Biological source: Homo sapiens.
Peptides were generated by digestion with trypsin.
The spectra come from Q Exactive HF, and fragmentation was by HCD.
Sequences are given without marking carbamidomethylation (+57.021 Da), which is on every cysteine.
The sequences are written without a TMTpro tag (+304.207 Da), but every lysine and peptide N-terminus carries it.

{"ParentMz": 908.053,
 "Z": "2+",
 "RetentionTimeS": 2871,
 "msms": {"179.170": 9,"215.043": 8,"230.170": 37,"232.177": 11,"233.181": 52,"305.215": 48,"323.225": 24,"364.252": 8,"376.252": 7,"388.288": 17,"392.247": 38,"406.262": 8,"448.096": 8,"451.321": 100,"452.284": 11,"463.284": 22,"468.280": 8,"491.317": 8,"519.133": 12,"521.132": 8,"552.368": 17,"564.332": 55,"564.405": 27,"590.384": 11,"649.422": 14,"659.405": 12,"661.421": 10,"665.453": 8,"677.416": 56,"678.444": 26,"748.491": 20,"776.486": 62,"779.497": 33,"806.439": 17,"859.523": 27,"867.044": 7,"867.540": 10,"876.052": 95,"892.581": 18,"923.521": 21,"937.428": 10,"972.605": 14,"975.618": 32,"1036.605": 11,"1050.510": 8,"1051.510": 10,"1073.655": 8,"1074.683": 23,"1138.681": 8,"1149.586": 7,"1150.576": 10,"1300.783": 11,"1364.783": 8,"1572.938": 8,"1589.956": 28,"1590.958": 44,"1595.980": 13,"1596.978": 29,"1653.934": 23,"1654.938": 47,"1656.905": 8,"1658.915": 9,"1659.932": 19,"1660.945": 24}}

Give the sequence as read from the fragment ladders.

The precursor ion (m/z 908.053, charge 2+) has a neutral mass of 1814.091 Da.

y series, reading in from the C-terminus, initial value water plus a proton (19.018):
y1 451.321: +432.303 = K(+304.21)
y2 564.405: +113.084 = L/I
y3 678.444: +114.039 = N
y4 779.497: +101.053 = T
y5 892.581: +113.084 = L/I
y7 1138.681: +246.100 = a gap that fits M(+15.99) + V (order open)
Spacing between the final y ion and MH+: 676.42 = a stretch of undetermined residues

Beginning at a proton (1.007), read the b ions from the N-terminus:
b1 392.247: +391.240 = S with the terminal +304.21
b2 463.284: +71.037 = A
b3 564.332: +101.048 = T
b4 677.416: +113.084 = L/I
b5 776.486: +99.070 = V
b6 923.521: +147.035 = M(+15.99)
b7 1036.605: +113.084 = L/I
b 1364.783: +328.178 = a stretch of undetermined residues
(MH+ - H2O) less the final b ion: 432.31 = K(+304.21)

Peptide: SATIVM[Oxidation]LTNLK | calculated mass: 1814.083 Da. These steps cannot tell L from I.

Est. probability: 99%
Annotated peaks:
intact tag 305.215
a1 364.252
b1 392.247
y1 451.321
b2 463.284
b3 564.332
y2 564.405
a4 649.422
b4-H2O 659.405
y3-NH3 661.421
b4 677.416
y3 678.444
a5 748.491
b5 776.486
y4 779.497
b6-CH4SO 859.523
prec-CH4SO++ 876.052
y5 892.581
b6 923.521
b7-CH4SO 972.605
y6-CH4SO 975.618
b7 1036.605
b8-CH4SO 1073.655
y7-CH4SO 1074.683
y7 1138.681
b10-CH4SO 1300.783
b10 1364.783